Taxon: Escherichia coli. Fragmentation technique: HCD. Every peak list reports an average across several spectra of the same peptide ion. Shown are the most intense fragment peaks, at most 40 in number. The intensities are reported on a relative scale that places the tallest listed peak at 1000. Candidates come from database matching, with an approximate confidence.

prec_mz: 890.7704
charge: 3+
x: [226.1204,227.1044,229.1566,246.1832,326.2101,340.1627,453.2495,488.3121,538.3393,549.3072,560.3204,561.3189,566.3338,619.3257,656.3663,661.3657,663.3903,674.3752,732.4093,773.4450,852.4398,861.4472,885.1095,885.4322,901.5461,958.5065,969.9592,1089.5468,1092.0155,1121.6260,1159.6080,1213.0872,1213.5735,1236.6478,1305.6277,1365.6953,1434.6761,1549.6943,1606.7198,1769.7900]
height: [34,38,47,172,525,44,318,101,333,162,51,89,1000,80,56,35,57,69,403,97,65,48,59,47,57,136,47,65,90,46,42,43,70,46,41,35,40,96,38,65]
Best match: DRIYALPEMSEEDGYKVADLEVK - 99%
Mods: none
Calculated mass: 2669.2894 Da
Protein match: Probable ATP-binding protein YbiT (ybiT, P0A9U3)
Location: 100-122
Assigned peaks:
  227.1044 int(PE)
  229.1566 y2-NH3
  246.1832 y2
  488.3121 y4
  561.3189 y10²⁺
  619.3257 b5
  656.3663 y6-H2O
  674.3752 y6
  732.4093 b6
  773.4450 y7
  852.4398 y22³⁺
  885.1095 parent-NH3³⁺
  885.4322 parent-NH3³⁺+i
  901.5461 y8
  958.5065 b8
  969.9592 y17²⁺
  1089.5468 b9
  1092.0155 b19²⁺
  1121.6260 y10
  1213.0872 b21²⁺
  1213.5735 b21²⁺+i
  1236.6478 y11
  1305.6277 b11
  1365.6953 y12
  1434.6761 b12
  1549.6943 b13
  1606.7198 b14
  1769.7900 b15